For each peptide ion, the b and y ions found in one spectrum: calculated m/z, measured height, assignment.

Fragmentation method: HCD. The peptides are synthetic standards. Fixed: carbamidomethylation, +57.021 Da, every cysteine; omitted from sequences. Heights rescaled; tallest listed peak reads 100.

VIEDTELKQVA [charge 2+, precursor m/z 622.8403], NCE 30
MZ=189.123; int=17; label=y2
MZ=213.160; int=100; label=b2
MZ=317.182; int=6; label=y3
MZ=342.202; int=7; label=b3
MZ=445.277; int=24; label=y4
MZ=457.229; int=8; label=b4
MZ=528.782; int=18; label=b9++
MZ=558.277; int=7; label=b5
MZ=558.361; int=13; label=y5
MZ=578.316; int=4; label=b10++
MZ=687.404; int=31; label=y6
MZ=788.451; int=14; label=y7
MZ=800.404; int=11; label=b7
MZ=903.478; int=19; label=y8
MZ=928.499; int=18; label=b8
MZ=1032.521; int=62; label=y9
MZ=1056.557; int=31; label=b9

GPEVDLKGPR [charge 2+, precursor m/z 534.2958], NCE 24
MZ=155.081; int=34; label=b2
MZ=175.119; int=10; label=y1
MZ=272.172; int=73; label=y2
MZ=284.124; int=59; label=b3
MZ=329.193; int=73; label=y3
MZ=383.193; int=19; label=b4
MZ=392.737; int=20; label=y7++
MZ=457.288; int=30; label=y4
MZ=498.219; int=30; label=b5
MZ=505.785; int=27; label=y9++
MZ=570.372; int=51; label=y5
MZ=611.304; int=24; label=b6
MZ=685.399; int=100; label=y6
MZ=739.398; int=27; label=b7
MZ=784.468; int=66; label=y7
MZ=913.510; int=40; label=y8

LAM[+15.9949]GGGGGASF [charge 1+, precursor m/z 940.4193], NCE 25
MZ=185.128; int=2; label=b2
MZ=253.118; int=3; label=y2
MZ=324.155; int=1; label=y3
MZ=332.164; int=10; label=b3
MZ=381.177; int=1; label=y4
MZ=389.185; int=5; label=b4
MZ=438.198; int=3; label=y5
MZ=446.207; int=16; label=b5
MZ=495.220; int=16; label=y6
MZ=503.228; int=21; label=b6
MZ=552.241; int=18; label=y7
MZ=560.250; int=22; label=b7
MZ=609.263; int=58; label=y8
MZ=617.271; int=37; label=b8
MZ=688.308; int=100; label=b9
MZ=756.298; int=59; label=y9
MZ=775.340; int=55; label=b10
MZ=827.335; int=14; label=y10

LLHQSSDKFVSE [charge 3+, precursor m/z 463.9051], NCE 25
MZ=148.060; int=100; label=y1
MZ=227.175; int=5; label=b2
MZ=235.092; int=79; label=y2
MZ=246.650; int=2; label=b4++
MZ=290.166; int=3; label=b5++
MZ=333.682; int=2; label=b6++
MZ=364.234; int=16; label=b3
MZ=391.196; int=5; label=b7++
MZ=455.243; int=12; label=b8++
MZ=481.229; int=3; label=y4
MZ=492.293; int=8; label=b4
MZ=528.777; int=41; label=b9++
MZ=578.311; int=40; label=b10++
MZ=579.325; int=13; label=b5
MZ=582.270; int=16; label=y10++
MZ=609.324; int=5; label=y5
MZ=621.828; int=26; label=b11++
MZ=638.812; int=21; label=y11++
MZ=666.357; int=2; label=b6
MZ=724.351; int=10; label=y6
MZ=781.384; int=7; label=b7
MZ=811.383; int=4; label=y7
MZ=898.415; int=2; label=y8
MZ=909.479; int=6; label=b8
MZ=1026.474; int=1; label=y9
MZ=1056.547; int=3; label=b9

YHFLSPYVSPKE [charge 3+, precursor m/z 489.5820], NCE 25
MZ=148.060; int=4; label=y1
MZ=187.108; int=6; label=y3++
MZ=230.624; int=8; label=y4++
MZ=276.155; int=20; label=y2
MZ=280.158; int=9; label=y5++
MZ=301.130; int=17; label=b2
MZ=324.661; int=6; label=b5++
MZ=373.208; int=60; label=y3
MZ=410.216; int=57; label=y7++
MZ=448.198; int=14; label=b3
MZ=453.732; int=3; label=y8++
MZ=454.719; int=8; label=b7++
MZ=460.240; int=100; label=y4
MZ=504.253; int=5; label=b8++
MZ=547.769; int=3; label=b9++
MZ=559.309; int=88; label=y5
MZ=561.282; int=13; label=b4
MZ=648.314; int=64; label=b5
MZ=722.372; int=21; label=y6
MZ=745.367; int=14; label=b6
MZ=819.425; int=10; label=y7
MZ=908.430; int=43; label=b7
MZ=1007.499; int=2; label=b8

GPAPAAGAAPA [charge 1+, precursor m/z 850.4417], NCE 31
MZ=155.081; int=6; label=b2
MZ=187.108; int=23; label=y2
MZ=226.119; int=13; label=b3
MZ=323.171; int=18; label=b4
MZ=394.208; int=36; label=b5
MZ=465.246; int=51; label=b6
MZ=522.267; int=24; label=b7
MZ=593.304; int=50; label=b8
MZ=625.330; int=25; label=y8
MZ=664.341; int=100; label=b9
MZ=761.394; int=7; label=b10

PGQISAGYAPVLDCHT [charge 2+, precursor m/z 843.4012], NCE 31
MZ=155.081; int=3; label=b2
MZ=257.124; int=11; label=y2
MZ=283.140; int=100; label=b3
MZ=396.224; int=22; label=b4
MZ=417.155; int=18; label=y3
MZ=483.256; int=7; label=b5
MZ=532.182; int=13; label=y4
MZ=554.293; int=5; label=b6
MZ=611.315; int=3; label=b7
MZ=645.266; int=15; label=y5
MZ=744.334; int=2; label=y6
MZ=774.378; int=5; label=b8
MZ=841.387; int=45; label=y7
MZ=845.415; int=9; label=b9
MZ=912.424; int=19; label=y8
MZ=1041.536; int=2; label=b11
MZ=1075.488; int=6; label=y9
MZ=1132.509; int=21; label=y10
MZ=1203.546; int=13; label=y11
MZ=1269.647; int=2; label=b13
MZ=1290.578; int=24; label=y12
MZ=1403.662; int=7; label=y13
MZ=1429.678; int=1; label=b14
MZ=1588.742; int=1; label=y15

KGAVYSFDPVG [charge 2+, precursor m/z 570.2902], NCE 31
MZ=175.108; int=3; label=y2
MZ=257.161; int=1; label=b3
MZ=272.160; int=26; label=y3
MZ=356.229; int=10; label=b4
MZ=387.187; int=3; label=y4
MZ=434.714; int=10; label=b8++
MZ=483.240; int=22; label=b9++
MZ=519.293; int=8; label=b5
MZ=606.325; int=7; label=b6
MZ=753.393; int=11; label=b7
MZ=868.420; int=100; label=b8
MZ=965.473; int=10; label=b9